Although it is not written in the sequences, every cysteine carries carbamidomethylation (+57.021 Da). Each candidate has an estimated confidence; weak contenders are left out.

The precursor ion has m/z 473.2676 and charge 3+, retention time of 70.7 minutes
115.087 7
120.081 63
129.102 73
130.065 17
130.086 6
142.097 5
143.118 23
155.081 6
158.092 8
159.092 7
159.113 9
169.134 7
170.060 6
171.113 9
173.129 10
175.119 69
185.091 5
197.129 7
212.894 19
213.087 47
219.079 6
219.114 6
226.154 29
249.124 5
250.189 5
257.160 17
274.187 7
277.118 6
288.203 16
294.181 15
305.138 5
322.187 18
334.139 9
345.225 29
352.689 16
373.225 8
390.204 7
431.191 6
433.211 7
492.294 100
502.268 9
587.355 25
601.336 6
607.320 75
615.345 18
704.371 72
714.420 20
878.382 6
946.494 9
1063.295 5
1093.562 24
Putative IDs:
1) VPKFELPDFAVR (confidence 0.99)
Modified residues: none | Elemental formula: C68H104N16O17
Assigned peaks: 120.081: imm(F), 143.118: int(AV-CO), 158.092: y1-NH3, 169.134: a2, 171.113: int(AV), 175.119: y1, 185.091: int(PD-CO), 197.129: b2, 213.087: int(PD), 219.114: int(FA), 226.154: int(PK), 249.124: int(FE-CO), 257.160: y2-NH3, 274.187: y2, 277.118: int(FE), 334.139: int(DFA), 345.225: y3, 352.689: y6^2, 373.225: int(PKF), 390.204: int(FEL), 431.191: int(PDFA), 433.211: int(DFAV), 492.294: y4, 502.268: int(PKFE), 601.336: b5, 607.320: y5, 704.371: y6, 714.420: b6, 946.494: y8, 1093.562: y9

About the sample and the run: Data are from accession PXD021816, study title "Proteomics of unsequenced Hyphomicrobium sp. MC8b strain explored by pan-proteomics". Organism: Hyphomicrobium sp. MC8b. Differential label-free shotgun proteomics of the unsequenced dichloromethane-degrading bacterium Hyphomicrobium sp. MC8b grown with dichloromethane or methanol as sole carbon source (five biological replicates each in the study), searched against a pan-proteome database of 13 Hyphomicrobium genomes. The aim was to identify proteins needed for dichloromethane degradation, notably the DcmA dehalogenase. Digestion: trypsin. Instrument: Q Exactive HF.